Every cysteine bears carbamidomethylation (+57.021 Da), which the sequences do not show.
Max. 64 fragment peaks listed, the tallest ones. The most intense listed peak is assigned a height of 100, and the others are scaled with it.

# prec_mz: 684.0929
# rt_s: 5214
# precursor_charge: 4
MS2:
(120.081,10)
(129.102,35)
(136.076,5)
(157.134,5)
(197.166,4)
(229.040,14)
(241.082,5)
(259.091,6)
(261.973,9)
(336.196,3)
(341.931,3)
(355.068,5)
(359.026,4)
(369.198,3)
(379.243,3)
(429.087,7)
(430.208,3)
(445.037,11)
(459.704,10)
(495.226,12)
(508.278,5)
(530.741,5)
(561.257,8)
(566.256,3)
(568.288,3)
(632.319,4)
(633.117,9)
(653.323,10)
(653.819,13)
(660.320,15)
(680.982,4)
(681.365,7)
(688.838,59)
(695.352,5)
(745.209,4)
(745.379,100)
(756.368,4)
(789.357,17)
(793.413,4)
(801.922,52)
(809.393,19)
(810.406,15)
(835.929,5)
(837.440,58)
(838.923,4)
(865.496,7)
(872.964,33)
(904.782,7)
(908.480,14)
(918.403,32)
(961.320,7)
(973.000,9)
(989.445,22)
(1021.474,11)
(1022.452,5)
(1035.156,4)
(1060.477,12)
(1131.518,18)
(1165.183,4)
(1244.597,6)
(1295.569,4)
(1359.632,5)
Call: KSESEVEEAAAIIAQRPDNPREFF (99%)
Molecular formula: C119H185N33O41
Error: +0.7 ppm
Bond coverage: 13 of 23
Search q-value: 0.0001
Protein match: Drebrin (DBN1, Q16643)
Organism: Homo sapiens
Measured neutral mass: 2732.342 Da
Order not shown by the fragments: K1-E5, Q15-R16, P17-D18, P20-F24
Labelled peaks:
745.379	y12++
688.838	y11++
837.440	y14++
801.922	y13++
872.964	y15++
918.403	b8
989.445	b9
809.393	y6
1131.518	b11
789.357	b7
660.320	b6
908.480	y16++
653.819	y10++ M+1
1060.477	b10
495.226	b9++
1021.474	y8
120.081	immonium F
653.323	y10++
459.704	b8++
973.000	y17++
561.257	b5
1244.597	b12
259.091	EE internal
530.741	b10++
241.082	EE-H2O internal
695.352	y5
1359.632	y11-NH3
793.413	y13-NH3++
566.256	b11++

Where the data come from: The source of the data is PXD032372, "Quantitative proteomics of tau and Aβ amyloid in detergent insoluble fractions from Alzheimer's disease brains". Source organism: Homo sapiens. Enzyme used for proteolysis: Lys-N. Fragmentation was carried out by HCD, with Orbitrap Eclipse as the instrument.